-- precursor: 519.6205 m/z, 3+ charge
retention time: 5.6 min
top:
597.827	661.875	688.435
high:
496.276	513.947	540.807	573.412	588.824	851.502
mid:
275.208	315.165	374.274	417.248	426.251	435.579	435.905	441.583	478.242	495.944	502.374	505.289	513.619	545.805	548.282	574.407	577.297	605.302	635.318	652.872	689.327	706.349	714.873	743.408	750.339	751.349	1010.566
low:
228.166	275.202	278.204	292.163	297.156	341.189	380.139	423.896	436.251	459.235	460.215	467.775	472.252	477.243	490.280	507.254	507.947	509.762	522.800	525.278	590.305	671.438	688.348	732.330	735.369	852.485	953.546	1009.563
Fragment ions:
y2 +KK 275.208
y3 +V 374.274
y4 +K 502.374
y5 +A 573.412
y6 +D 688.435
y7 +Y 851.502
y7++ 426.251
y9 +GT 1009.563
y9++ 505.289
y10++ +A 540.807
y11++ +N 597.827
y12++ +K 661.875
y12+++ 441.583
y13++ +Y 743.408
y13+++ 495.944
b4 477.243
b5 +A 548.282
b6 +G 605.302
b7 +T 706.349
y7-H2O++ 417.248
y8-H2O++ 467.775
y9-H2O++ 496.276
y11-H2O++ 588.824
y12-H2O++ 652.872
b4-H2O 459.235
b4-NH3 460.215
b7-H2O 688.348
b7-NH3 689.327
p-H2O+++ 513.619
p-NH3+++ 513.947
internal YK 292.163
internal DAK 315.165
Candidate: AYKNAGTYDAKVKK, probability 0.99
Modified residues: none
Theoretical neutral mass: 1555.8358 Da
Precursor mass error: +2.5 ppm
Intensity explained: 71%
Backbone bonds with an ion: 12 of 13
From protein: Tubulin polymerization-promoting protein family member 3 (Tppp3, Q9CRB6)
Position in protein: 163-176
Neutral mass: 1555.840 Da
Residues whose order the peaks leave open: none

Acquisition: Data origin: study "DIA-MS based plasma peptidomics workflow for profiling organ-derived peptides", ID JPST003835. The sample material stems from Mus musculus. Endogenous peptide extraction from mouse plasma (6 µL equivalent) and organs (400 µg equivalent); timsTOF HT LC-MS with DDA and DIA acquisition; some liver DDA runs compare precursor charge ranges 1-5 and 2-5. Conditions of this sample: material: cerebellum; extract: endogenous peptide extract. The experiment did not involve protease digestion of the sample. For these measurements the instrument was timsTOF HT.